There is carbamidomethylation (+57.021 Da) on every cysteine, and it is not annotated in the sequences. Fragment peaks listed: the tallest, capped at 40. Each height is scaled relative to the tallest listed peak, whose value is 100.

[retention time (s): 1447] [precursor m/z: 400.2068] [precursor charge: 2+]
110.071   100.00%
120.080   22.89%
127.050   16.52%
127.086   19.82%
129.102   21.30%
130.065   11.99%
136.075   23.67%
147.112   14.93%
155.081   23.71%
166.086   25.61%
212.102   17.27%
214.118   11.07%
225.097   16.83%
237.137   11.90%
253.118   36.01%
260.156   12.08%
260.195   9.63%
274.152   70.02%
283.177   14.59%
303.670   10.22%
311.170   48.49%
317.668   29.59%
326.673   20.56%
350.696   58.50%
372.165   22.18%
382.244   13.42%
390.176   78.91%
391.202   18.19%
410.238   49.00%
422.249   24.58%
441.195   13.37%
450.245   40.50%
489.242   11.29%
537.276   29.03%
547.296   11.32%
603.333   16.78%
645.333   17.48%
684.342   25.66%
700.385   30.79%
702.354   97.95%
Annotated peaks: immonium H (110.071), immonium F (120.080), a2+ (127.086), b2+ (155.081), y1+ (166.086), b3+ (212.102), GGV internal (214.118), HS internal (225.097), y2+ (253.118), b6++ (274.152), a4+ (283.177), b4+ (311.170), b7++ (317.668), y3-H2O+ (372.165), a5+ (382.244), y3+ (390.176), prec-H2O++ (391.202), b5+ (410.238), y4+ (489.242), b6+ (547.296), y6+ (645.333), y7-H2O+ (684.342), y7+ (702.354)
Candidate: PGGVVHSF
Match confidence: confident
Modified residues: none | Formula: C37H54N10O10 | Theoretical neutral mass: 798.4024 Da | Precursor mass error: -4.2 ppm | Intensity explained: 68% | Backbone bonds with an ion: 7 of 7 | Species: Homo sapiens | Residues the ladder does not order: none

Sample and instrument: The sample was sourced from Homo sapiens. Peptides were fragmented with HCD.